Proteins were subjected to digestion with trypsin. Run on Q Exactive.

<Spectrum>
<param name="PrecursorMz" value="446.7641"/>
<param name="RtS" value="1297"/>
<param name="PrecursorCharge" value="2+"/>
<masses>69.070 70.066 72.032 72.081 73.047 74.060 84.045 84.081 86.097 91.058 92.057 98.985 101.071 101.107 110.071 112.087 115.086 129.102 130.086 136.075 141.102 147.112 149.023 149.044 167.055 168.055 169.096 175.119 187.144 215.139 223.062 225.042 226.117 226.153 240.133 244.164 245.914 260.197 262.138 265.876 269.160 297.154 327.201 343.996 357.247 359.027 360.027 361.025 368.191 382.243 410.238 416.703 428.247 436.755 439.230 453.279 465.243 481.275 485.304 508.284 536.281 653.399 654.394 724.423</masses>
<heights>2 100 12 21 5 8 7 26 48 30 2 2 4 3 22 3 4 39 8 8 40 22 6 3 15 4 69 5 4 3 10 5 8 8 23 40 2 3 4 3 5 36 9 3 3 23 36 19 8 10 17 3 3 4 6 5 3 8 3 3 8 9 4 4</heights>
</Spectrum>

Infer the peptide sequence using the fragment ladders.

Precursor m/z 446.7641 at 2+ works out to 891.514 Da neutral mass.

y series, C-terminal residue first, counted from water plus a proton (19.018):
y1 147.112: +128.094 = K
y2 244.164: +97.052 = P
y3 357.247: +113.083 = L/I
y(n) 485.304: +128.057 = a gap that may be Q, or A + G (this step gives no order)
y(n) 653.399: +168.095 = a gap that may be A + P (this step gives no order)
y(n) 724.423: +71.024 = A
Going from the last y ion to the whole peptide (MH+): 168.10 = a gap that may be A + P (this step gives no order)

b ladder, read from the N-terminal end, beginning with a proton (1.007):
b2 169.096: +168.089 = a gap that may be A + P (this step gives no order)
b3 240.133: +71.037 = A
b(n) 465.243: +225.110 = a gap that may be P + Q (this step gives no order)
b(n) 536.281: +71.038 = A
Remainder from the last b ion to MH+ minus water: 338.23 = residues not identified by this step

Across the two ladders, b 465.243 to the complement of y 485.304: 57.02 = G

These steps get as far as [168.089 Da]A[168.095 Da]GALPK, leaving the gaps open. L stands for leucine or isoleucine, which have the same mass.

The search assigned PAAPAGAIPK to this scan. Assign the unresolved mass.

PA weighs 168.090, for the gap of 168.089.
PA weighs 168.090, for the gap of 168.095.
Total: 891.518 Da calculated, 891.514 Da from the precursor.

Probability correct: 99%
Marked peaks: 70.066 = imm. P | 84.081 = imm. K-NH3 | 86.097 = imm. L/I | 101.107 = imm. K | 129.102 = y1-H2O+ | 130.086 = y1-NH3+ | 141.102 = a2+ | 147.112 = y1+ | 169.096 = b2+ | 226.117 = internal PAG | 226.153 = y2-H2O+ | 240.133 = b3+ | 244.164 = y2+ | 297.154 = internal APAG | 327.201 = y7++ | 357.247 = y3+ | 410.238 = internal PAGAI | 465.243 = b6+ | 485.304 = y5+ | 508.284 = a7+ | 536.281 = b7+ | 653.399 = y7+ | 724.423 = y8+